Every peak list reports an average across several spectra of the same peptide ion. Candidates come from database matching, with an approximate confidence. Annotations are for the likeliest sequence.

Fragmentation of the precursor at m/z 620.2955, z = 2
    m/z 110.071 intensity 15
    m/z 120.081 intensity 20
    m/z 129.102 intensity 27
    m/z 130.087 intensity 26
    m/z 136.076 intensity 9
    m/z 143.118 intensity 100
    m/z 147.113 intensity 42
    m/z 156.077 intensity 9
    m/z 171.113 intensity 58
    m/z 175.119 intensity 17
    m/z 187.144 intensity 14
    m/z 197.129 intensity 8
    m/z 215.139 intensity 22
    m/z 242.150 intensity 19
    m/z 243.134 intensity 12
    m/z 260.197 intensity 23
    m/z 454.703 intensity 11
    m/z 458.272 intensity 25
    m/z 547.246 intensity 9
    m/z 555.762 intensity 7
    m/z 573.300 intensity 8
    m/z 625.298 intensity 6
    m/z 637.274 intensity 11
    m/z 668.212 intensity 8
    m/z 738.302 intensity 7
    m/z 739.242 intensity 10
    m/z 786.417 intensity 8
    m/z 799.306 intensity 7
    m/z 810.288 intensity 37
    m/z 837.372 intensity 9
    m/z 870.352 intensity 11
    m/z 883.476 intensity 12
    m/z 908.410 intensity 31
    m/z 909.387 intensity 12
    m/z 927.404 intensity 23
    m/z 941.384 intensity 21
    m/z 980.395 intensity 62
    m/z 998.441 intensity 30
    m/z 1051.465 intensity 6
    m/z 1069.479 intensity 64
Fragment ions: 147.11 y1+ | 260.20 y2+ | 625.30 y5+ | 927.40 y8+ | 998.44 y9+ | 1069.48 y10+ | 171.11 b2+ | 242.15 b3+ | 980.40 b10+ | 129.10 y1-H2O+ | 130.09 y1-NH3+ | 909.39 y8-H2O+ | 1051.47 y10-H2O+ | 143.12 a2+
Proposed sequence: AVAAGMNPMDLK + a sodium ion in place of a proton (+21.982 Da) (site open) - 0.99
Protein: Chaperonin GroEL (groEL, P0A6F5)
Protein positions: 106-117

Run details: Sampled organism(s): Escherichia coli. These are HCD spectra.